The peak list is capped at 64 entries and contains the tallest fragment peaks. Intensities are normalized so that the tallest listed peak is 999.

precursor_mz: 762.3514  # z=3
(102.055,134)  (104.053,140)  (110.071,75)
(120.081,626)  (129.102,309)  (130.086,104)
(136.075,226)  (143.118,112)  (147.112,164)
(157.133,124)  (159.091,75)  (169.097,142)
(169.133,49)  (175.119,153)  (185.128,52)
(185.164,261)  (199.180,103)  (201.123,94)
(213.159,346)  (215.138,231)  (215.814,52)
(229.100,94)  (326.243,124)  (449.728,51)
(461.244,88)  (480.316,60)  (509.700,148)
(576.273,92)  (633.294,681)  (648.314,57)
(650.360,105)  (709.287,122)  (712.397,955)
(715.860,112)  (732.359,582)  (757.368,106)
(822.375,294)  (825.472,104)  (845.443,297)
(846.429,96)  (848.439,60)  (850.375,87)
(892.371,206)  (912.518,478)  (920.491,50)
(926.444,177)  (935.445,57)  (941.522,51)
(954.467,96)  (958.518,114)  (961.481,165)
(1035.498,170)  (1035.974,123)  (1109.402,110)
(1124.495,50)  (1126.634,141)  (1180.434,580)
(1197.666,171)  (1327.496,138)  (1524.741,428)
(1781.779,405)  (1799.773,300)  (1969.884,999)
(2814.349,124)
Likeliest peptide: QM[Oxidation]EVC[Carbamidomethyl]EVC[Carbamidomethyl]GAFLIVGDAQSR [0.99]
Mods: oxidation on M2, carbamidomethylation on C5 and carbamidomethylation on C8; Monoisotopic mass: 2284.0286 Da; Backbone bonds with an ion: 9 of 19; From protein: Luc7-like protein 3 (LUC7L3, O95232); Protein positions: 188-207; Neutral mass: 2284.032 Da
Fragment annotation: {"y1": 175.119, "y4": 461.244, "y5": 576.273, "y6": 633.294, "y7": 732.359, "y8": 845.443, "y9": 958.518, "b9": 1109.402, "b10": 1180.434, "b11": 1327.496, "internal-LIV": 326.243, "Imm-E": 102.055, "Imm-M": 104.053, "Imm-F": 120.081}

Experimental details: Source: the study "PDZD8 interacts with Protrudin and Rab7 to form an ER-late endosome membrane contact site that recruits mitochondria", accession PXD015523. The sample was sourced from Homo sapiens. Experimental condition: strain: HCT116; material: cells; treatment: DSP crosslinking; extract: immunoprecipitation, on-bead tryptic digest. Enzymatic digestion was performed using trypsin. The mass spectrometer was Q Exactive Plus. Processing: isotope clusters collapsed and converted to charge 1; other peaks left as measured.